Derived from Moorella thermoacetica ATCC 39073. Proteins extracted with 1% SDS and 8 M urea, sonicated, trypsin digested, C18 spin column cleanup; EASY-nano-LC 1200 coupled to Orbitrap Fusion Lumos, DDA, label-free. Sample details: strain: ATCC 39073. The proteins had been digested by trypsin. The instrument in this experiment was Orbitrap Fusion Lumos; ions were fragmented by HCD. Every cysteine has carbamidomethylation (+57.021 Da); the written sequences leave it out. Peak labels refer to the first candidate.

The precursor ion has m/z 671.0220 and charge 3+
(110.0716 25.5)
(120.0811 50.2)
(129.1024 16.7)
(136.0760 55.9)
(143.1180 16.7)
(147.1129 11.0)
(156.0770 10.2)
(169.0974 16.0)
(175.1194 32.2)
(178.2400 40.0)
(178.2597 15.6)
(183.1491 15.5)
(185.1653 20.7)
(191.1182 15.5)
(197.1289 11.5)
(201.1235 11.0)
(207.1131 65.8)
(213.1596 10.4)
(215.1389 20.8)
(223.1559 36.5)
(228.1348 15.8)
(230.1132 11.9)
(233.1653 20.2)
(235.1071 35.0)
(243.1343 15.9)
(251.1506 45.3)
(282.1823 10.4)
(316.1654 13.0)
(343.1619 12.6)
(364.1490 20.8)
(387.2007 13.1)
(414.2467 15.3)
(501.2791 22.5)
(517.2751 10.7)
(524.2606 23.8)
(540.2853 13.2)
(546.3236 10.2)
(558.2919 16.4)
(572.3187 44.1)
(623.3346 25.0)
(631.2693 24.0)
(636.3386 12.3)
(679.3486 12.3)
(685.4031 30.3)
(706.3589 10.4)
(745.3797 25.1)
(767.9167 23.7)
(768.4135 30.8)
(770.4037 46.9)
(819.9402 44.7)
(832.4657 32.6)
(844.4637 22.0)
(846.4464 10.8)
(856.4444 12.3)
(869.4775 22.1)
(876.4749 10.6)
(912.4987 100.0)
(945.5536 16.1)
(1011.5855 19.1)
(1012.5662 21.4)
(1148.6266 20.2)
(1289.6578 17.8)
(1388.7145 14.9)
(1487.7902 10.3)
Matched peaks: 110.0716 is H immonium, 120.0811 is F immonium, 136.0760 is Y immonium, 175.1194 is y1, 207.1131 is a2, 235.1071 is b2, 282.1823 is internal-LPA, 316.1654 is internal-PAF, 364.1490 is b3, 387.2007 is y3, 524.2606 is internal-PAFAH, 623.3346 is internal-PAFAHV, 767.9167 is y14^2, 768.4135 is b14-H2O^2, 912.4987 is y8, 1148.6266 is y10
Proposed peptides: {"AYELPAFAHVPMILAPDR": 0.85}
Calculated monoisotopic mass: 2010.0397 Da; Precursor error: +2.2 ppm; Cleavages seen: 7 of 17; Precursor neutral mass: 2010.044 Da; Peptide ends: one end was not made by the enzyme